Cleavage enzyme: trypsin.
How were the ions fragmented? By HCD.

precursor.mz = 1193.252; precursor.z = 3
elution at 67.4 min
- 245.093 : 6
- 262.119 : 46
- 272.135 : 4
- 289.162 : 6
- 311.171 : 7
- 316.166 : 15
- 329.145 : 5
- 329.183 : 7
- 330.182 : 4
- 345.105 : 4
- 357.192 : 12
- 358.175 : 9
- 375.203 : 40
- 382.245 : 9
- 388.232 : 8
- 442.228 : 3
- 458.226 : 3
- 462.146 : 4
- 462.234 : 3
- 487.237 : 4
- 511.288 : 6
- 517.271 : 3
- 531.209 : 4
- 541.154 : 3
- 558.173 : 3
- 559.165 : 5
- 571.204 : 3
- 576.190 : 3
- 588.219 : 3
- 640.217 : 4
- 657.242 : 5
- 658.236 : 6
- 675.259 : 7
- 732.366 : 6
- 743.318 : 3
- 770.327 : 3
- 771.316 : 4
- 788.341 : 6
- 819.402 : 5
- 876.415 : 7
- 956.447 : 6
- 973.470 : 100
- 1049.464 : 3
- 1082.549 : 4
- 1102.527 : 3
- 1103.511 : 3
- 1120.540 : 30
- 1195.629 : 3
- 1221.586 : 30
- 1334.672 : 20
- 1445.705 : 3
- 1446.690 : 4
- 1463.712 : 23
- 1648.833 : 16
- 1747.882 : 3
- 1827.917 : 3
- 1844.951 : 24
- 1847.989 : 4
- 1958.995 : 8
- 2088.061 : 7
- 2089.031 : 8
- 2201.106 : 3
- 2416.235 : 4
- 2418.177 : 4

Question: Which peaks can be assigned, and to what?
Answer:
y9: 973.470
b2: 262.119
b3: 375.203
y11: 1221.586
y10: 1120.540
y16: 1844.951
y13: 1463.712
y12: 1334.672
y14: 1648.833
b3-H2O: 357.192
b3-NH3: 358.175
internal PVK[Carbamidomethyl]: 382.245
y3: 388.232
y17: 1958.995
internal NPV: 311.171
y8: 876.415
y18: 2088.061
internal ISQ: 329.183
b2-NH3: 245.093
y2: 289.162
y9-NH3: 956.447
y6: 732.366
internal PVK[Carbamidomethyl]E: 511.288
internal DNV: 329.145
y7: 819.402
y21: 2416.235
y9^2: 487.237
y13-NH3: 1446.690
internal DDN: 345.105
y2-NH3: 272.135
y16-NH3: 1827.917
b4: 462.234
y4: 517.271
y10-NH3: 1103.511
internal SQIE: 458.226
y15: 1747.882
y19: 2201.106
y13-H2O: 1445.705
b10: 1049.464
internal DNVI: 442.228
y10-H2O: 1102.527

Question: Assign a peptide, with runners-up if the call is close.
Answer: NFLSGSDDNVISQIENPVK[Carbamidomethyl]ELTFPGSSQEVNR
P(correct): 90%

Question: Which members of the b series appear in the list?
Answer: b2, b3, b4 and b10.

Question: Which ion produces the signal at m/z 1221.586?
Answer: Ion: y11. m/z: 1221.586. Corresponds to the last 11 residues (TFPGSSQEVNR), charge 1+.